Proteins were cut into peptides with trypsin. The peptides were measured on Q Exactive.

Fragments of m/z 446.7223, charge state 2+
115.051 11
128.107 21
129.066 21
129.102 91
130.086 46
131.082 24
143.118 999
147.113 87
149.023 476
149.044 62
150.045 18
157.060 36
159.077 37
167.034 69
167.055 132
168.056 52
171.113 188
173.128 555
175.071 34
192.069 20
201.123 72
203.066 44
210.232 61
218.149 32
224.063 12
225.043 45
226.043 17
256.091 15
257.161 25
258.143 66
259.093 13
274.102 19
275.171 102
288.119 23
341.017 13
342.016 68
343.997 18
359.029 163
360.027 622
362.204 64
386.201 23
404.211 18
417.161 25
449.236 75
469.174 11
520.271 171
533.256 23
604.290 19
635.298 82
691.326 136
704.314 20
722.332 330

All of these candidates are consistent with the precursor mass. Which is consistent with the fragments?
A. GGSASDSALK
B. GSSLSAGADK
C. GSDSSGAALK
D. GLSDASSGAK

Select D (GLSDASSGAK).

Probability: 0.99
Ions assigned: internal GA (129.066) | y(1)-18 (129.102) | y(1)-17 (130.086) | internal AS-28 (131.082) | a(2) (143.118) | y(1) (147.113) | internal SS-18 (157.060) | internal AS (159.077) | b(2) (171.113) | internal SS (175.071) | y(2)-17 (201.123) | internal SD (203.066) | y(2) (218.149) | internal SDA-18 (256.091) | y(3)-18 (257.161) | b(3) (258.143) | internal SDA (274.102) | y(3) (275.171) | y(4) (362.204) | y(5) (449.236) | y(6) (520.271) | y(7) (635.298) | y(8)-18 (704.314) | y(8) (722.332)